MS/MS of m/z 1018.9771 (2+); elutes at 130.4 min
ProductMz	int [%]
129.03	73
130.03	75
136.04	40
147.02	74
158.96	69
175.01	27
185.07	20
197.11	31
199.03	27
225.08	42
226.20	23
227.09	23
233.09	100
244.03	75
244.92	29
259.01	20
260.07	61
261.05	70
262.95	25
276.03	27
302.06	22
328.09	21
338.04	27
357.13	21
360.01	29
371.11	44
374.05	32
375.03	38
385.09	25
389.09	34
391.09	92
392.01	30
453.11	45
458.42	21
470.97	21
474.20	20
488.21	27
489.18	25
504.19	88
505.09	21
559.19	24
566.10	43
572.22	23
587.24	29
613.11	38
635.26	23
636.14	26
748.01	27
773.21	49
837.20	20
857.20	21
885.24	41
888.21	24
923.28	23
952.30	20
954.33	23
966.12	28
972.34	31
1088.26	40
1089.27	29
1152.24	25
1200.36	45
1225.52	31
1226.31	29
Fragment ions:
y1	147.02
y2	260.07
y4	504.19
y6	837.20
y7	952.30
b2	261.05
b5	635.26
b7	885.24
b8	972.34
b10	1200.36
y1-H2O	129.03
b3-H2O	371.11
b8-H2O	954.33
a2	233.09
y3 or b3	389.09
immonium W	158.96
y4 isotope	505.09
Peptide: LFQDMLHSIDWM(ox)DEIK
Assignment confidence: 99%
Modified residues: oxidation on M12 | Matched intensity: 36% | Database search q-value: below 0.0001 | Organism: Homo sapiens | Observed mass: 2035.940 Da | Stretches of unproven order: L1-F2, Q3-M5, L6-H7, W11-M12, D13-E14

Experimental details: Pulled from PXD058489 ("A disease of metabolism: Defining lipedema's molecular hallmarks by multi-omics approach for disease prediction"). Material from Homo sapiens was analysed. The sample: run type: fraction series; material: subcutaneous adipose tissue; fraction: gel slice 1. Digestion: trypsin. For these measurements the instrument was Orbitrap Fusion Lumos. Fragment tolerance: 0.5 m/z.